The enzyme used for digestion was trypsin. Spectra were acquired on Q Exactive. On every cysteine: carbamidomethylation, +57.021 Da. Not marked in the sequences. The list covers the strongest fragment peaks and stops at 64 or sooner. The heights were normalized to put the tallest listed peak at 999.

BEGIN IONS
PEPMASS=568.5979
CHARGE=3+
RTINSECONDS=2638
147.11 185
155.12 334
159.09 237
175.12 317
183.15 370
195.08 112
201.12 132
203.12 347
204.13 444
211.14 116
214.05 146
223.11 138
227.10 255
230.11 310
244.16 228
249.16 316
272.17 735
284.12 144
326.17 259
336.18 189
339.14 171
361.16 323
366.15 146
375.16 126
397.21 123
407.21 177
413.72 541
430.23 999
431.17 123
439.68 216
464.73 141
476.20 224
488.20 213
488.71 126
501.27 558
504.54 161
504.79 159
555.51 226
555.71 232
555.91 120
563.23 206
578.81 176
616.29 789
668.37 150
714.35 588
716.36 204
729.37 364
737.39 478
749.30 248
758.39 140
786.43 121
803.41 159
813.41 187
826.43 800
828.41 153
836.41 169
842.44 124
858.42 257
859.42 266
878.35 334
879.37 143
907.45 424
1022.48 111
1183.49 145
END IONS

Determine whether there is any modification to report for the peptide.
None.

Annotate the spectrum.
430.23 → y4
826.43 → y8
616.29 → y6
501.27 → y5
413.72 → y8^2+
204.13 → y2
183.15 → int. PL-CO
729.37 → y7
878.35 → b7
326.17 → int. PLD
227.10 → int. EP
749.30 → b6
159.09 → imm(W)
476.20 → b4
439.68 → b7^2+
488.20 → b8^2+
563.23 → b5
147.11 → y1
339.14 → b3
366.15 → b6-H2O^2+
284.12 → int. DAP
375.16 → b6^2+
431.17 → b7-NH3^2+
397.21 → int. PLDA
211.14 → int. PL

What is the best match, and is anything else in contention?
{"NSHHSWEPLDAPEGK": "very strong"}

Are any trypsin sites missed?
It has none.

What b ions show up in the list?
b3, b4, b5, b6, b7 and b8.

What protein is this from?
Ubiquitin carboxyl-terminal hydrolase 54 (USP54, Q70EL1), residues 984 to 998.

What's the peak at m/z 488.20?
Ion b8^2+ is the peak at m/z 488.20: the first 8 residues (NSHHSWEP), charge 2+.